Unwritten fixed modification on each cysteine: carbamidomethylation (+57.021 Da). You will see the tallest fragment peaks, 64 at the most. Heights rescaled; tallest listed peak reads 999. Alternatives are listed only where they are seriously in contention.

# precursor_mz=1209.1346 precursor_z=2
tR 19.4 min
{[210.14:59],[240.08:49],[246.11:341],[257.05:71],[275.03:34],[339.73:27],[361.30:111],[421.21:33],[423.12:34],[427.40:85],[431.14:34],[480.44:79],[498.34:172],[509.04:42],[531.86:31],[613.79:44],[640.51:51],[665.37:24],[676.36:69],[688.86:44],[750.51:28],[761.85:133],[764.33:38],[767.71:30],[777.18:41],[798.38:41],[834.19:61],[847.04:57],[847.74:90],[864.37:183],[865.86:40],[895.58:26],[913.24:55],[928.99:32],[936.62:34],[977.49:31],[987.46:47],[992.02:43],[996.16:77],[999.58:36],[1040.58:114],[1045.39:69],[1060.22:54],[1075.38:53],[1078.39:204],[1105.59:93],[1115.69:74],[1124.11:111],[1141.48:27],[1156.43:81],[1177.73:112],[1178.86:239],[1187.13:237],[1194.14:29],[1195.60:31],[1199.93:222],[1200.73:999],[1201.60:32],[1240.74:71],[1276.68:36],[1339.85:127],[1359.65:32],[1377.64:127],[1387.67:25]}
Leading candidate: AVQKAGNENKTVVTLSTVTDDAR, 99%
Elemental formula: C100H173N31O38
Share of listed intensity explained: 43%
Bonds covered: 14 of 22
Source protein: Large ribosomal subunit protein eL18 (rpl-18, O45946)
Residues: 69-91
Neutral mass: 2416.255 Da
Residues whose order the peaks leave open: A1-V2, G6-E8, N9-K10, S16-T17, V18-D20, A22-R23
Fragment matches:
ion	m/z
y(2)	246.11
y(3)	361.30
y(6)	676.36
y(8)	864.37
y(9)	977.49
y(10)	1078.39
y(11)	1177.73
y(12)	1276.68
y(13)	1377.64
y(19)++	996.16
y(20)++	1060.22
y(21)++	1124.11
b(4)	427.40
b(5)	498.34
b(8)	798.38
b(10)	1040.58
b(11)	1141.48
b(12)	1240.74
b(13)	1339.85
y(13)-H2O	1359.65
b(5)-H2O	480.44
b(9)-NH3	895.58
parent-H2O++	1199.93

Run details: The sample was taken from Caenorhabditis elegans. Conditions of this sample: strain: N2; genotype: wild type; material: whole worms; time: young adult; extract: amyloid enrichment (water-recovered, NaCl-precipitated insoluble fraction). The digest was prepared with trypsin. The instrument was Orbitrap Fusion Lumos, and the fragmentation method was HCD. Fragment tolerance: 0.5 m/z.